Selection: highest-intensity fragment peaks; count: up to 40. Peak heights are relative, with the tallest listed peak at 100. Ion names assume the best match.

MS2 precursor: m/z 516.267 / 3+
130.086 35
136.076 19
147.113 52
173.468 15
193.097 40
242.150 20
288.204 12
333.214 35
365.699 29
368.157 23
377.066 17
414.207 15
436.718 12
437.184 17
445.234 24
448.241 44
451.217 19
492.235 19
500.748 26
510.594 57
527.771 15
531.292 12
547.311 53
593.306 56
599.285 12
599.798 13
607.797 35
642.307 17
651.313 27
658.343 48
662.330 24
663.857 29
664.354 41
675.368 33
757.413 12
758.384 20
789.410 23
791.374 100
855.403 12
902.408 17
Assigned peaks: y1 +K 147.113; y3 +SV 333.214; y4 +D 448.241; y5 +V 547.311; y6 +Q 675.368; y7 +N 789.410; y11 2+ 663.857; b6 758.384; b7 2+ +N 436.718; b8 2+ +Q 500.748; b10 2+ +VD 607.797; b11 2+ +S 651.313; y1-NH3 130.086; y6-NH3 658.343; b7-NH3 855.403; b8-NH3 2+ 492.235; b10-NH3 2+ 599.285; b11-H2O 2+ 642.307; a2 193.097; parent-NH3 3+ 510.594; immonium Y 136.076; y11 2+ isotope 664.354
Leading candidate: GYK(+58.01)HTLNQVDSVK
Reliability: likely, 65%
Also possible: anything else (unlikely, 35%)
Neutral mass: 1545.779 Da

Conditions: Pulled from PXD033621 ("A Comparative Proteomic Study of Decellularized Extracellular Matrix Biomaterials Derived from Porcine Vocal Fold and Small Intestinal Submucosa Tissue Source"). The origin of the sample is Sus scrofa. Sample details: material: vocal fold; treatment: native (not decellularized). Protease used: trypsin. The mass spectrometer was Orbitrap Fusion.